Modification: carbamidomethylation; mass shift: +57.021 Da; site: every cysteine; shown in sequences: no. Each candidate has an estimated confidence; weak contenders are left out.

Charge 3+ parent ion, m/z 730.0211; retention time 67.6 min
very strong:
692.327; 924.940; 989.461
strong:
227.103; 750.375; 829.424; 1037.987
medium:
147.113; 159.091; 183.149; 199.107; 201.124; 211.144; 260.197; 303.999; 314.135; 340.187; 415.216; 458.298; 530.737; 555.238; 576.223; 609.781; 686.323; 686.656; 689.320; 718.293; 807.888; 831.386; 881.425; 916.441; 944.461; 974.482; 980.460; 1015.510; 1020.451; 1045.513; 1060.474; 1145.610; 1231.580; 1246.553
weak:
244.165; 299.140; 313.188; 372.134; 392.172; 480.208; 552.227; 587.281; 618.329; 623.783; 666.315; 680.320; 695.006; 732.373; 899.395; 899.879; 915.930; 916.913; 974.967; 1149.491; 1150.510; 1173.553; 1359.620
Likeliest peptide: LPESFDAREQWPNCPTIK (0.99)
Elemental formula: C97H146N26O30S
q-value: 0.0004
Taxon: Bos taurus
Observed mass: 2187.041 Da
Termini: one end was not made by the enzyme
Order not fixed by the main ion series: A7-Q10, P15-T16
Ions assigned:
147.113: y1
159.091: W immonium
183.149: a2
199.107: int(PT)
211.144: b2
227.103: int(PE)
260.197: y2
314.135: int(PES)
340.187: b3
372.134: int(PNC)
415.216: y7 2+
458.298: y4
587.281: b10 2+
618.329: y5
680.320: b11 2+
689.320: b6
692.327: y17 3+
732.373: y6
750.375: y12 2+
807.888: y13 2+
829.424: y7
881.425: y14 2+
915.930: y15-H2O 2+
924.940: y15 2+
980.460: y16-H2O 2+
989.461: y16 2+
1015.510: y8
1037.987: y17 2+
1173.553: b10

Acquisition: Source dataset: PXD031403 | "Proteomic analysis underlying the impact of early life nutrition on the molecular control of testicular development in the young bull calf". The sample derives from Bos taurus. Sample details: material: testes parenchyma. The protein sample was treated with trypsin for digestion. The peptide ions were fragmented by HCD; the mass spectrometer was Q Exactive.